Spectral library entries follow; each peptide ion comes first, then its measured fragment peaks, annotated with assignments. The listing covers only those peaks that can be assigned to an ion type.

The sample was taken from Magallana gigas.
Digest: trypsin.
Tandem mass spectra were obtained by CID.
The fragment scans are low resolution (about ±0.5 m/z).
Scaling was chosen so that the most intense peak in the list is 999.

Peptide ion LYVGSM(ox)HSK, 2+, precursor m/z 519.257
924.44 / 25 = y8
891.47 / 39 = b8
804.44 / 77 = b7
762.41 / 237 = y7 13C
761.40 / 999 = y7
744.50 / 20 = y7-18 13C
743.43 / 84 = y7-18
663.38 / 119 = y6 13C
662.37 / 669 = y6
644.36 / 52 = y6-18
605.46 / 58 = y5
510.54 / 717 = p-18^2
462.99 / 161 = y8^2
381.37 / 444 = y7^2
371.25 / 32 = y3
277.15 / 410 = b2
249.18 / 314 = a2
234.21 / 51 = y2
Estimated confidence: 0.99